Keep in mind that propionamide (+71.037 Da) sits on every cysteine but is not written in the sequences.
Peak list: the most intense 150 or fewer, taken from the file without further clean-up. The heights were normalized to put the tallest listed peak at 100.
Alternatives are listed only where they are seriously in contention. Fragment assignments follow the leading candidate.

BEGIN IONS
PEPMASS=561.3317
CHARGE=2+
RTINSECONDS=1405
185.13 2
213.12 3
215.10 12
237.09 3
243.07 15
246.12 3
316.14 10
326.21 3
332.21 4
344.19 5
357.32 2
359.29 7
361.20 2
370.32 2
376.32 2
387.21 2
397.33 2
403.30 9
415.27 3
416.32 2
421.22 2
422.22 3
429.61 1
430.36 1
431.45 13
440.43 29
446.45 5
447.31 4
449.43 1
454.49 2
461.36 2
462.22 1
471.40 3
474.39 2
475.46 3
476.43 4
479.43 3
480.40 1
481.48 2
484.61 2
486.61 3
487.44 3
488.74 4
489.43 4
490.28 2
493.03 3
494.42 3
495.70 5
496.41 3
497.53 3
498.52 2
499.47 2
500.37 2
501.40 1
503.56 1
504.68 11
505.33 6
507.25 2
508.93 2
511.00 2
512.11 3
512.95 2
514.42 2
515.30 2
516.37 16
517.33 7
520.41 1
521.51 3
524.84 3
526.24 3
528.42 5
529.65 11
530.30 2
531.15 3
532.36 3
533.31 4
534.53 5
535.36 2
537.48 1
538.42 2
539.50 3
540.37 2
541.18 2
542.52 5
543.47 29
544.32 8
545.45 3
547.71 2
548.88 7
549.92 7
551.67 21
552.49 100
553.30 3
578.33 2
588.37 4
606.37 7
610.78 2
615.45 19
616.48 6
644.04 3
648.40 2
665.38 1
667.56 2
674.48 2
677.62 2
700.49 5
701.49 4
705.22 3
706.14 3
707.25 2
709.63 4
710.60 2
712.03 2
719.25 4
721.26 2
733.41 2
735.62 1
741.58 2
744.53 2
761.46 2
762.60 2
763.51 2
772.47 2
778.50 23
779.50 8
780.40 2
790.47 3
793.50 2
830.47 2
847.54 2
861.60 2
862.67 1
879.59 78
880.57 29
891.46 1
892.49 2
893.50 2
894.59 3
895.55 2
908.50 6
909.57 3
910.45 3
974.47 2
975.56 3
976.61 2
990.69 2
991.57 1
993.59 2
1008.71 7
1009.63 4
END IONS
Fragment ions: y3 +GKK (332.21), y4 +A (403.30), y5 +I (516.37), y6 +V (615.45), y7 +Y (778.50), y8 +T (879.59), y8^2 (440.43), y9^2 +E (504.68), b2 +IE (243.07), b3 +T (344.19), b5 +YV (606.37), b7 +IA (790.47), b9 +GK (975.56), y8-18 (861.60), y8-18^2 (431.45), b3-18 (326.21), b5-18 (588.37), a2 (215.10), a3 (316.14), precursor-18^2 (552.49), y5 M+1 (517.33), y6 M+1 (616.48), y7 M+1 (779.50), y8-18 M+1 (862.67), y8 M+1 (880.57), b9 M+1 (976.61)
Proposed peptides: {"IETYVIAGKK": "99%"}
Modified residues: none
Theoretical neutral mass: 1120.6492 Da
Share of listed intensity explained: 52%
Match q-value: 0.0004
Measured neutral mass: 1120.649 Da
Order taken from the database: G8-K9

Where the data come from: Sample details: run type: fraction series; organism: Methanosaeta and Candidatus Velamenicoccus archaeovorus (enrichment culture); material: cells; medium: methanogenic medium with limonene as carbon source; fraction: gel slice 10. The digestion used trypsin. Instrument used: LTQ Orbitrap Velos. Fragmentation used: CID. The fragment scans are low resolution (about ±0.5 m/z).